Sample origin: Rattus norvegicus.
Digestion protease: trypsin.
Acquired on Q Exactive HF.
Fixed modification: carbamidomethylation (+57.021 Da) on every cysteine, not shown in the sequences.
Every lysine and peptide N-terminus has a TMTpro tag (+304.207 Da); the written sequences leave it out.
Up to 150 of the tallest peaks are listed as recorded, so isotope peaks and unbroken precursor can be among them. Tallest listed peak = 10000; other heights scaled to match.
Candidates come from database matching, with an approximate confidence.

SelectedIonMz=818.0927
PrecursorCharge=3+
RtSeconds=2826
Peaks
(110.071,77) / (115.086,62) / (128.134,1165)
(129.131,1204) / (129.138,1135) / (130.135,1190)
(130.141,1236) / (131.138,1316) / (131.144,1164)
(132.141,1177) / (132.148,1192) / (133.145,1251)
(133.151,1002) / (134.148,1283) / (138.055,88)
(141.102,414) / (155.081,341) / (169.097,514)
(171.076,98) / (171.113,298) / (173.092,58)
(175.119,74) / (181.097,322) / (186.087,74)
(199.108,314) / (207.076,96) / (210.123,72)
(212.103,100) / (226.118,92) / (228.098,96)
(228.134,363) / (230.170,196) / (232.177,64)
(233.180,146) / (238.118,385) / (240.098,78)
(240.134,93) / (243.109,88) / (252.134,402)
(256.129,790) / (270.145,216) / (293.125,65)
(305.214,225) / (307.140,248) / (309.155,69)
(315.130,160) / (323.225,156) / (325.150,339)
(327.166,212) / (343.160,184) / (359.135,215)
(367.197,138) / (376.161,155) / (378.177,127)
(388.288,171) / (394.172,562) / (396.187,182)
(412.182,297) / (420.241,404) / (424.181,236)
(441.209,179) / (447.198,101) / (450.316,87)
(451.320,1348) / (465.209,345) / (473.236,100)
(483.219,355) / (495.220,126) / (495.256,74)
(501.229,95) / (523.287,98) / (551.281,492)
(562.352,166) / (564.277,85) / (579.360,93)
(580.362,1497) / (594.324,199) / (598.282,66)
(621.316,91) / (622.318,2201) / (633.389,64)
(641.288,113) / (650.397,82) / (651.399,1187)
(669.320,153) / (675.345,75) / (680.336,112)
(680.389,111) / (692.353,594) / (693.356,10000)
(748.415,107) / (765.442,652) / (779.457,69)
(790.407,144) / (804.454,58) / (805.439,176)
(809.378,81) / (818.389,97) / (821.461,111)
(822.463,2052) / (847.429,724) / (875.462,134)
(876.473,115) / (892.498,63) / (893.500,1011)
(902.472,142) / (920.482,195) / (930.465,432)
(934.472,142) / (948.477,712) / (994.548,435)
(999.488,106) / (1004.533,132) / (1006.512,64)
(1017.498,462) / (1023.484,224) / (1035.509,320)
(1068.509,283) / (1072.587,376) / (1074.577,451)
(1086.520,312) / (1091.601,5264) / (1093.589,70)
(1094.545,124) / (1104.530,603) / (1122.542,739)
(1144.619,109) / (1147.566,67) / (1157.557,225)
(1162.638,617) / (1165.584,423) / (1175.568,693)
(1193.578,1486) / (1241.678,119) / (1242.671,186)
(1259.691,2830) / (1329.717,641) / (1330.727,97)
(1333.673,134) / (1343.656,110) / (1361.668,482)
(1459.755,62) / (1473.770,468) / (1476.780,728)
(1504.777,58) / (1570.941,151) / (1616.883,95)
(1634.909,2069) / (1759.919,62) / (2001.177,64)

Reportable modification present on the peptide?
Negative.

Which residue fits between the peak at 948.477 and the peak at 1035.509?
Peak-to-peak difference 87.032; matches serine (S), residue mass 87.032.

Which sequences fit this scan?
1. DMAAPGTSSAPAPTAGNAEK | very strong, 99%

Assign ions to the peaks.
reporter 128.13; reporter 129.13; reporter 129.14; reporter 130.14; reporter 130.14; reporter 131.14; reporter 131.14; reporter 132.14; reporter 132.15; reporter 133.15; reporter 133.15; reporter 134.15; internal-AP-28 141.10; internal-PG 155.08; internal-AP 169.10; internal-PT-28 171.11; internal-TA 173.09; internal-PT-18 181.10; internal-NA 186.09; internal-PT 199.11; internal-APG 226.12; internal-PGT-18 238.12; internal-AAP 240.13; internal-AGN 243.11; internal-APT-18 252.13; internal-PGT 256.13; internal-APT 270.15; cleaved tag 305.21; internal-NAE 315.13; internal-APGT 327.17; internal-PGTS 343.16; internal-PAPT 367.20; b1 420.24; internal-PTAGN 441.21; y1 451.32; internal-PAPTAG 495.26; internal-PGTSSA 501.23; a2 523.29; b2 551.28; y2-18 562.35; y2 580.36; a3 594.32; b3 622.32; y3-18 633.39; y3 651.40; b4-18 675.35; b4 693.36; y4-17 748.42; y4 765.44; b5 790.41; y5-18 804.45; y5-17 805.44; y5 822.46; b6 847.43; y6 893.50; a7 920.48; b7-18 930.47; b7 948.48; y7 994.55; b8-18 1017.50; b8 1035.51; y8-17 1074.58; y8 1091.60; a9 1094.55; b9-18 1104.53; b9 1122.54; y9-18 1144.62; y9 1162.64; a10 1165.58; b10-18 1175.57; b10 1193.58; y10-18 1241.68; y10-17 1242.67; y10 1259.69; a12 1333.67; b12-18 1343.66; b12 1361.67; y16 1759.92

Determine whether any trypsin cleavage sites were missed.
No, none.

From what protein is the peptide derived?
Probable ATP-dependent RNA helicase DDX46 (Ddx46, Q62780), residues 829 to 848.